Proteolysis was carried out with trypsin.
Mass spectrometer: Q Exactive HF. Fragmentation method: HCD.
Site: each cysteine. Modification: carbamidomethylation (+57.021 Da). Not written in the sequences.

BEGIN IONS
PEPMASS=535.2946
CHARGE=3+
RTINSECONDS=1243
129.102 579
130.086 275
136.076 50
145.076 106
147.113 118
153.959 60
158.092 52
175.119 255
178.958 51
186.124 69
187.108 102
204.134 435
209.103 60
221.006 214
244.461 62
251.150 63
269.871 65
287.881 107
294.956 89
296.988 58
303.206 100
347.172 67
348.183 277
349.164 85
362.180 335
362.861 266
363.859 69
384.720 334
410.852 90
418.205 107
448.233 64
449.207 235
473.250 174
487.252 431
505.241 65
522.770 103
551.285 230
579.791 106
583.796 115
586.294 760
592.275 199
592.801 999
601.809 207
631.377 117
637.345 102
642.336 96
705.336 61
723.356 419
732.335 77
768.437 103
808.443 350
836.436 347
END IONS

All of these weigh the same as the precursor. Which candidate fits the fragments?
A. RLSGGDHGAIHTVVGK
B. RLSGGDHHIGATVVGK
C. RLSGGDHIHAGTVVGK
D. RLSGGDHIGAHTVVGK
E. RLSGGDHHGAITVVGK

Candidate C. b and y ions matched in the spectrum: 8 for A, 10 for B, 14 for C, 11 for D and 8 for E.

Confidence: firm, 99%
Fragment ions: 129.102 y_1-H2O, 130.086 y_1-NH3, 147.113 y_1, 186.124 y_2-H2O, 187.108 y_2-NH3, 204.134 y_2, 209.103 HA internal, 251.150 HI internal, 303.206 y_3, 362.180 b_7²⁺, 384.720 y_8²⁺, 487.252 b_9²⁺, 522.770 b_10²⁺, 551.285 b_11²⁺, 586.294 b_6, 592.801 b_12-H2O²⁺, 601.809 b_12²⁺, 631.377 y_7, 642.336 b_13-H2O²⁺, 705.336 b_7-H2O, 723.356 b_7, 768.437 y_8, 808.443 a_8, 836.436 b_8